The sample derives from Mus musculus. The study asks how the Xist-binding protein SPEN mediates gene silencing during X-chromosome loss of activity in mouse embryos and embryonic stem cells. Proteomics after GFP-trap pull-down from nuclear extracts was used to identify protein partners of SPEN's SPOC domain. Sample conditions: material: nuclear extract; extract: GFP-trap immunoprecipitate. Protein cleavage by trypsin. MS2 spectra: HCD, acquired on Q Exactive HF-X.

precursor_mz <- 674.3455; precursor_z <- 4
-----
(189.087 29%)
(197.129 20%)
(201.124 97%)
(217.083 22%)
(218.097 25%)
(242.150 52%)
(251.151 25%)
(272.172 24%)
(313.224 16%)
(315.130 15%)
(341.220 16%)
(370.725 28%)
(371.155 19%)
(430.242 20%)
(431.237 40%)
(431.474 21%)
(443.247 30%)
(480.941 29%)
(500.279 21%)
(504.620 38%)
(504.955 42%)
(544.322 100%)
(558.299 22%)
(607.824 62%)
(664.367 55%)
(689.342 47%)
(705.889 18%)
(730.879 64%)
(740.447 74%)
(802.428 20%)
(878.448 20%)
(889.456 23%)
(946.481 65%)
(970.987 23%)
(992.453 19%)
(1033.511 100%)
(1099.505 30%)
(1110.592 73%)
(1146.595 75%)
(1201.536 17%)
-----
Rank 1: AGLVAENVGQDTEATKPSADPVIQQR (0.90)
Modifications: none
Calculated mass: 2693.3620 Da
Error: -3.4 ppm
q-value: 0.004
From protein: BCL-6 corepressor (Bcor, Q8CGN4)
Observed mass: 2693.353 Da
Ion assignments: 431.237: y3 | 544.322: y4 | 740.447: y6 | 370.725: y6^2+ | 1110.592: y10 | 705.889: y13^2+ | 878.448: y16^2+ | 970.987: y18^2+ | 242.150: b3 | 341.220: b4 | 313.224: a4 | 315.130: int(AEN) | 371.155: int(PSAD)
Another precursor seems to contribute: TVLSGSIMQGTPR, charge 2, m/z 673.86; its peaks: 201.124: b2 | 272.172: y2 | 430.242: y4 | 558.299: y5 | 689.342: y6 | 802.428: y7 | 889.456: y8 | 946.481: y9 | 1033.511: y10 | 1146.595: y11